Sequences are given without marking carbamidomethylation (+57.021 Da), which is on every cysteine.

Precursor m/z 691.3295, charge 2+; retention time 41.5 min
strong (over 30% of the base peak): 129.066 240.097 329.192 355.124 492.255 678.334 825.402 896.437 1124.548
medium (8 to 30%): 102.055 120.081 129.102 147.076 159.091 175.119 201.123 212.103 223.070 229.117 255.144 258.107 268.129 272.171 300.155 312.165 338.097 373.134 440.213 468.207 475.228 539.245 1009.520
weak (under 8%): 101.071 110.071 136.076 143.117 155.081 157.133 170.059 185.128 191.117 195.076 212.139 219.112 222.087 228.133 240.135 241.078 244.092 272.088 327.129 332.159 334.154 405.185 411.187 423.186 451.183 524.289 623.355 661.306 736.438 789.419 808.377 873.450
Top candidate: EQDLAFWYGPR
Chance of being right: 0.99
Mods: none | Theoretical neutral mass: 1380.6463 Da | Error: -1.3 ppm | Backbone bonds with an ion: 9 of 10 | Protein match: Heme oxygenase 1 (HMOX1, P09601) | Residues: 90-100 | Organism: Homo sapiens
Fragment ions:
m/z 175.119: y1
m/z 272.171: y2
m/z 329.192: y3
m/z 492.255: y4
m/z 678.334: y5
m/z 825.402: y6
m/z 896.437: y7
m/z 1009.520: y8
m/z 1124.548: y9
m/z 258.107: b2
m/z 373.134: b3
m/z 255.144: y2-NH3
m/z 312.165: y3-NH3
m/z 475.228: y4-NH3
m/z 661.306: y5-NH3
m/z 808.377: y6-NH3
m/z 440.213: y7-NH3^2+
m/z 240.097: b2-H2O
m/z 241.078: b2-NH3
m/z 355.124: b3-H2O
m/z 468.207: b4-H2O
m/z 539.245: b5-H2O
m/z 102.055: a1
m/z 155.081: internal-GP
m/z 157.133: internal-LA-CO
m/z 185.128: internal-LA
m/z 191.117: internal-AF-CO
m/z 201.123: internal-DL-CO
m/z 219.112: internal-AF
m/z 229.117: internal-DL
m/z 244.092: internal-QD
m/z 300.155: internal-DLA
m/z 334.154: internal-FW
m/z 101.071: imm(Q)
m/z 120.081: imm(F)
m/z 136.076: imm(Y)
m/z 159.091: imm(W)

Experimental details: The biological material was derived from Homo sapiens. Sample conditions: run type: fraction series; strain: MHCC97H; material: cells; health: hepatocellular carcinoma; method: Q Exactive, data-dependent LC-MS/MS. Fragmentation used: HCD.